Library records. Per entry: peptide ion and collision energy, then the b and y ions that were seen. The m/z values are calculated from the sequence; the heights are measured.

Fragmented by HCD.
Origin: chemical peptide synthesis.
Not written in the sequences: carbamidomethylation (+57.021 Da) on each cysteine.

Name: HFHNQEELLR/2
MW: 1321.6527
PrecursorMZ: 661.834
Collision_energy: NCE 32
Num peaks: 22
175.119 16 y1
285.135 87 b2
288.203 3 y2
397.172 1 b6 2+
401.287 8 y3
422.194 4 b3
461.694 4 b7 2+
518.236 2 b8 2+
519.770 43 y8 2+
530.330 9 y4
536.236 2 b4
593.304 24 y9 2+
659.372 7 y5
664.295 1 b5
787.431 14 y6
793.338 2 b6
901.474 54 y7
922.380 4 b7
1035.464 2 b8
1038.533 100 y8
1148.548 2 b9
1185.601 21 y9

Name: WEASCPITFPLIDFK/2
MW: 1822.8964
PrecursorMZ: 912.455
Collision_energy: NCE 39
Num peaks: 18
147.113 19 y1
294.181 95 y2
316.129 100 b2
387.166 34 b3
409.208 45 y3
440.252 17 y7 2+
474.198 6 b4
522.292 28 y4
634.229 1 b5
635.376 6 y5
732.429 100 y6
879.497 21 y7
980.545 17 y8
1093.629 4 y9
1190.682 19 y10
1350.713 1 y11
1437.745 1 y12
1508.782 1 y13

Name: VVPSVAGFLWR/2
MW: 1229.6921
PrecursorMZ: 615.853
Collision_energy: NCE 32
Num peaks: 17
175.119 7 y1
199.144 19 b2
361.198 7 y2
375.208 1 y6 2+
383.229 1 b4
424.742 1 y7 2+
468.259 2 y8 2+
474.282 7 y3
516.785 100 y9 2+
553.334 1 b6
566.319 1 y10 2+
621.351 10 y4
678.372 67 y5
749.409 98 y6
848.478 60 y7
935.510 75 y8
1032.562 93 y9

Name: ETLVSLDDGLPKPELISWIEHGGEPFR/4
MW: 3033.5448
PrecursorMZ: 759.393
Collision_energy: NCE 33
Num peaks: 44
175.119 21 y1
231.098 53 b2
344.182 48 b3
400.196 49 y7 2+
419.240 41 y3
443.250 10 b4
464.717 16 y8 2+
521.259 15 y9 2+
548.283 4 y4
589.634 5 y15 3+
605.304 14 y5
614.299 10 y10 2+
632.332 5 y16 3+
643.366 2 b6
657.815 15 y11 2+
662.326 61 y6
664.683 16 y17 3+
683.367 4 b13 2+
702.377 6 y18 3+
721.385 21 y19 3+
759.727 27 y20 3+
770.899 7 y13 2+
798.069 22 y21 3+
799.385 51 y7
835.764 23 y22 3+
864.775 100 y23 3+
883.947 62 y15 2+
897.797 31 y24 3+
928.427 44 y8
930.441 9 b9
935.492 14 y25 3+
947.994 9 y16 2+
996.521 69 y17 2+
997.528 63 b18 2+
1041.511 17 y9
1043.526 4 b10
1081.573 7 y19 2+
1139.087 4 y20 2+
1196.600 9 y21 2+
1227.591 9 y10
1296.658 6 y23 2+
1314.623 16 y11
1365.726 5 b13
1766.886 4 y15

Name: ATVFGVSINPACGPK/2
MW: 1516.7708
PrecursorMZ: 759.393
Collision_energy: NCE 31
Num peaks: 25
147.113 1 y1
173.092 6 b2
244.166 2 y2
272.160 10 b3
301.187 7 y3
372.179 1 y7 2+
419.229 2 b4
461.218 10 y4
472.237 1 y9 2+
476.250 5 b5
521.771 1 y10 2+
532.255 2 y5
550.282 1 y11 2+
575.319 3 b6
623.816 4 y12 2+
629.308 43 y6
662.351 1 b7
743.350 46 y7
856.435 27 y8
889.478 1 b9
943.467 100 y9
1042.535 22 y10
1099.556 64 y11
1246.625 32 y12
1345.693 2 y13

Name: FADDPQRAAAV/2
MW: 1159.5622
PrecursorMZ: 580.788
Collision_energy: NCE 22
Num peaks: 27
118.086 10 y1
189.123 45 y2
219.113 31 b2
260.160 4 y3
331.198 3 y4
334.140 13 b3
356.709 5 y7 2+
414.222 1 y8 2+
415.693 3 b7 2+
449.167 31 b4
451.212 15 b8 2+
471.736 3 y9 2+
486.730 74 b9 2+
487.299 4 y5
507.254 3 y10 2+
522.249 100 b10 2+
546.219 1 b5
615.357 2 y6
674.278 2 b6
712.410 34 y7
827.437 8 y8
830.379 4 b7
901.416 6 b8
942.464 23 y9
972.453 29 b9
1013.501 4 y10
1043.490 10 b10

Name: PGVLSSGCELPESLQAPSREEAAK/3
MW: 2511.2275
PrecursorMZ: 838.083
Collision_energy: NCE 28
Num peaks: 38
147.113 12 y1
155.081 44 b2
218.150 7 y2
254.150 93 b3
289.187 8 y3
367.234 36 b4
418.230 3 y4
444.233 8 y8 2+
454.266 17 b5
479.751 8 y9 2+
541.298 7 b6
543.781 5 y10 2+
598.320 3 b7
600.323 4 y11 2+
643.839 10 y12 2+
756.886 47 y14 2+
790.405 3 y7
813.428 21 y15 2+
877.950 11 y16 2+
887.458 32 y8
957.965 10 y17 2+
958.495 30 y9
986.476 41 y18 2+
1000.477 30 b10
1029.992 55 y19 2+
1073.508 100 y20 2+
1086.554 11 y10
1112.531 5 b21 2+
1130.050 43 y21 2+
1179.584 5 y22 2+
1183.568 4 b23 2+
1199.638 4 y11
1208.095 14 y23 2+
1226.572 5 b12
1286.670 6 y12
1313.604 4 b13
1426.688 3 b14
1512.765 15 y14

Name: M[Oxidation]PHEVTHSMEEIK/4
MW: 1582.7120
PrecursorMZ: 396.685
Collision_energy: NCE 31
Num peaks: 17
147.113 100 y1
260.197 86 y2
356.160 20 b6 2+
389.239 11 y3
424.690 8 b7 2+
437.210 17 y7 2+
447.215 27 y11 3+
468.206 10 b8 2+
479.566 11 y12 3+
487.734 25 y8 2+
518.282 39 y4
598.247 6 b10 2+
601.790 9 y10 2+
649.323 24 y5
670.319 13 y11 2+
711.313 8 b6
736.355 36 y6

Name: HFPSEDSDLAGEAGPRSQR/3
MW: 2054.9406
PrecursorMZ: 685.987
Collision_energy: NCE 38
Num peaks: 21
175.119 42 y1
285.135 84 b2
303.178 5 y2
350.696 2 y6 2+
386.215 11 y7 2+
390.210 6 y3
479.247 2 y9 2+
514.765 5 y10 2+
571.307 59 y11 2+
628.821 5 y12 2+
672.337 51 y13 2+
729.850 13 y14 2+
771.422 7 y7
794.372 7 y15 2+
837.888 18 y16 2+
877.392 9 b17 2+
886.414 100 y17 2+
957.486 2 y9
959.948 7 y18 2+
1028.523 2 y10
1141.607 2 y11

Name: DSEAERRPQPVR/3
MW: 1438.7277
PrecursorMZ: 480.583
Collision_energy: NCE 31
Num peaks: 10
175.119 100 y1
203.066 38 b2
371.240 42 y3
376.730 28 y6 2+
403.146 14 b4
422.699 58 b7 2+
454.780 43 y7 2+
535.255 39 b9 2+
596.352 52 y5
633.315 93 b11 2+

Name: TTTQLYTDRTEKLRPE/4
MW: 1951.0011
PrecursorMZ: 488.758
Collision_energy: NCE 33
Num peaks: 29
148.060 3 y1
203.103 27 b2
245.113 8 y2
257.653 1 y4 2+
304.150 1 b3
321.700 2 y5 2+
343.533 4 y8 3+
401.214 7 y3
415.558 5 y10 3+
432.209 4 b4
436.745 1 y7 2+
469.912 8 y11 3+
507.607 6 y12 3+
514.298 15 y4
514.796 21 y8 2+
545.293 9 b5
550.293 3 y13 3+
572.309 22 y9 2+
583.976 8 y14 3+
602.323 1 b15 3+
617.658 2 y15 3+
622.833 100 y10 2+
642.393 6 y5
704.365 94 y11 2+
760.907 83 y12 2+
771.436 1 y6
824.936 17 y13 2+
872.484 2 y7
875.460 2 y14 2+

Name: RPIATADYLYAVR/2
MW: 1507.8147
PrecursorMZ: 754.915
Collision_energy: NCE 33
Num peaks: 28
175.119 51 y1
254.161 3 b2
274.187 3 y2
345.224 4 y3
363.201 1 b7 2+
367.245 1 b3
438.282 1 b4
444.732 6 b8 2+
501.274 9 b9 2+
508.288 4 y4
582.806 5 b10 2+
610.367 2 b6
618.325 1 b11 2+
621.372 3 y5
676.864 4 y12 2+
725.394 100 b7
784.435 76 y6
888.457 21 b8
899.462 6 y7
970.499 7 y8
1001.541 27 b9
1071.547 9 y9
1142.584 16 y10
1164.605 9 b10
1235.642 14 b11
1255.668 8 y11
1334.710 12 b12
1352.721 45 y12

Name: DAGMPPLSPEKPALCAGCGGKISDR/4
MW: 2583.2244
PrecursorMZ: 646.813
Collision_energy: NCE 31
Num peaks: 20
175.119 8 y1
187.071 15 b2
244.093 51 b3
375.133 6 b4
487.903 4 y14 3+
490.262 2 y4
510.748 3 y10 2+
590.763 5 y11 2+
605.966 3 y17 3+
634.977 4 y18 3+
705.022 14 y20 3+
732.400 5 y7
737.373 100 y21 3+
795.398 5 y15 2+
892.431 2 y8
908.446 6 y17 2+
949.452 3 y9
951.962 4 y18 2+
1057.030 2 y20 2+
1180.520 2 y11